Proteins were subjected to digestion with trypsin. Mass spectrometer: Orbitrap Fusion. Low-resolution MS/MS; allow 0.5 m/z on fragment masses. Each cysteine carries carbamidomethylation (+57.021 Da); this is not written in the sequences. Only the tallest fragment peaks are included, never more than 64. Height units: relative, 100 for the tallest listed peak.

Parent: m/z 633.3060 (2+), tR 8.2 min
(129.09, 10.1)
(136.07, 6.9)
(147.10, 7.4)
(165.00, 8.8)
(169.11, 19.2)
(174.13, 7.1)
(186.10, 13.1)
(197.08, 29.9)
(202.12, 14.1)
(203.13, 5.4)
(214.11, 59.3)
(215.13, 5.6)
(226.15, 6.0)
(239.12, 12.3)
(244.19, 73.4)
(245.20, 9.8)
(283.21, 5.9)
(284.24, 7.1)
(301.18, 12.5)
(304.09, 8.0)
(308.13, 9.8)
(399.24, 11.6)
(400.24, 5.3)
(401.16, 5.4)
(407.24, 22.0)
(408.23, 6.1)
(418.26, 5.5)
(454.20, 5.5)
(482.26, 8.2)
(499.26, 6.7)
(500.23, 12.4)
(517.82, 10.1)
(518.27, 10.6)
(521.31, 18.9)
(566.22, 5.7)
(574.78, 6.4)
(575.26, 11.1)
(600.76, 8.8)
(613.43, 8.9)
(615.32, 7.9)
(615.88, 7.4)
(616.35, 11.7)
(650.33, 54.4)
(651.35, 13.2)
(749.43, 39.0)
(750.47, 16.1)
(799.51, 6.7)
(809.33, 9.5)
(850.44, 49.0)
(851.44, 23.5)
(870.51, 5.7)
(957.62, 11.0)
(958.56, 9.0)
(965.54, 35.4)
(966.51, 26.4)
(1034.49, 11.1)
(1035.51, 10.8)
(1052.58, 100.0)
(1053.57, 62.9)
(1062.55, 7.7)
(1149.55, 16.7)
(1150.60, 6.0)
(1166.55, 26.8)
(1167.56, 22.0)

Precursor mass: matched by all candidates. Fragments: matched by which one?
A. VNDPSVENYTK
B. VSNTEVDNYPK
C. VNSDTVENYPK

C, VNSDTVENYPK. The b and y ions that match come to 4 for A, 7 for B and 13 for C.

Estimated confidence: 99%
Peak annotations: 129.09 = y1-H2O | 136.07 = Imm-Y | 147.10 = y1 | 186.10 = a2 | 197.08 = b2-NH3 | 214.11 = b2 | 226.15 = y2-H2O | 244.19 = y2 | 283.21 = b3-H2O | 284.24 = b3-NH3 | 301.18 = b3 | 399.24 = b4-NH3 | 407.24 = y3 | 408.23 = y3 isotope | 499.26 = b5-H2O | 500.23 = b5-NH3 | 517.82 = y9-H2O 2+ | 521.31 = y4 | 574.78 = y10-H2O 2+ | 616.35 = b6 | 650.33 = y5 | 651.35 = y5 isotope | 749.43 = y6 | 750.47 = y6 isotope | 850.44 = y7 | 851.44 = y7 isotope | 965.54 = y8 | 966.51 = y8 isotope | 1034.49 = y9-H2O | 1052.58 = y9 | 1053.57 = y9 isotope | 1149.55 = y10-NH3 | 1150.60 = y10-NH3 isotope | 1166.55 = y10 | 1167.56 = y10 isotope